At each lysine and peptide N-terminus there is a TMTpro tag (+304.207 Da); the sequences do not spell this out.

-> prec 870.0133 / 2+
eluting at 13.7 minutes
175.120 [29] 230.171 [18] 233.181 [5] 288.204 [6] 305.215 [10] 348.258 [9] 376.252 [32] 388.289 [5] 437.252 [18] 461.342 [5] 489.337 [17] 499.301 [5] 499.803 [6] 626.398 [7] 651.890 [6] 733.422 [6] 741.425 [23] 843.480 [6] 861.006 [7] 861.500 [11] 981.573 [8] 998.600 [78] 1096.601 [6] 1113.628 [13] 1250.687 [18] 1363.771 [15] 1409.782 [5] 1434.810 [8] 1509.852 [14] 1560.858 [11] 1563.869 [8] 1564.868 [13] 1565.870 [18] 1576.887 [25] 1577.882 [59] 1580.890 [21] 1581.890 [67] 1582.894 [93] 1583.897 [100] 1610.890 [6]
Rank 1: AIHDKEYVR (prob. 0.99)
Precursor error: +5.6 ppm; Intensity explained: 40%; Bond coverage: 7 of 8; Protein match: Alpha-aminoadipic semialdehyde synthase, mitochondrial (Aass, Q99K67); Position in protein: 66-74; Taxon: Mus musculus; Precursor neutral mass: 1738.012 Da; Residues the ladder does not order: K5-E6
Identified fragments: 175.120 is y1, 305.215 is whole tag, 348.258 is a1, 376.252 is b1, 437.252 is y3, 461.342 is a2, 489.337 is b2, 499.803 is y5²⁺, 626.398 is b3, 651.890 is b6²⁺, 733.422 is b7²⁺, 741.425 is b4, 861.006 is parent-H2O²⁺, 861.500 is parent-NH3²⁺, 981.573 is y5-NH3, 998.600 is y5, 1096.601 is y6-NH3, 1113.628 is y6, 1250.687 is y7, 1363.771 is y8

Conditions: In terms of species, the sample is from Mus musculus. Conditions of this sample: run type: fraction series; material: liver; fraction: 40. Protease for the digest: trypsin. Acquisition: HCD on Orbitrap Exploris 480.